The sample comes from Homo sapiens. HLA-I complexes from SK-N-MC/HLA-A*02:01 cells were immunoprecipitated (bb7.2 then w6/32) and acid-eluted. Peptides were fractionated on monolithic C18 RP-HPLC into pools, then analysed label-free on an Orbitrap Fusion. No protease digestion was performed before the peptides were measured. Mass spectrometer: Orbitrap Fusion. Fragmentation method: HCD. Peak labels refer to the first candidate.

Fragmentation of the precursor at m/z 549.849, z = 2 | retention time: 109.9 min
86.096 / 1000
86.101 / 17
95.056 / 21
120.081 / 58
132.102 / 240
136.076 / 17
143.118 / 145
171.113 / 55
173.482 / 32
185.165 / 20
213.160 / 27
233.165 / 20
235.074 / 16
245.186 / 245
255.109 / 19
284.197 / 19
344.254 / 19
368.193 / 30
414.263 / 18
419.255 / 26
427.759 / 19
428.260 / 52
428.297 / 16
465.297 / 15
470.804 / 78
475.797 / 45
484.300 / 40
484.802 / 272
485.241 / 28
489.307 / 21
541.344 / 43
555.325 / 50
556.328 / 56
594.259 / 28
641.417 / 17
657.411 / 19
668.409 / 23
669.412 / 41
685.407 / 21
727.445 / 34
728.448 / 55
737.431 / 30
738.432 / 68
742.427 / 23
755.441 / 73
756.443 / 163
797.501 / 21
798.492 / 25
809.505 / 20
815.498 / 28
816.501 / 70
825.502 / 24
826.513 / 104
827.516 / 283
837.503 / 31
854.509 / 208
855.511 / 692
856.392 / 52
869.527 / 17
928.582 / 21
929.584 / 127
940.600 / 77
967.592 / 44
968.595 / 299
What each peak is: 86.096 = imm(L/I) | 132.102 = y1+ | 143.118 = a2+ | 171.113 = b2+ | 185.165 = internal VL-CO | 213.160 = internal VL | 245.186 = y2+ | 284.197 = b3+ | 344.254 = y3+ | 427.759 = b8++ | 484.300 = b9++ | 555.325 = b5+ | 668.409 = b6+ | 727.445 = a7+ | 737.431 = b7-H2O+ | 755.441 = b7+ | 815.498 = y7+ | 826.513 = a8+ | 854.509 = b8+ | 928.582 = y8+ | 967.592 = b9+
Top candidate: GLLDRLSVLL
Assignment confidence: very strong
PTMs: none; Formula: C50H91N13O14; Calculated monoisotopic mass: 1097.6808 Da; Bonds covered: 7 of 9; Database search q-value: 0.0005; Source protein: ADP-ribosylation factor-like protein 6 (ARL6, Q9H0F7); Protein positions: 2-11; Taxon: Homo sapiens; Observed mass: 1097.683 Da; Residues the ladder does not order: G1-L2, D4-R5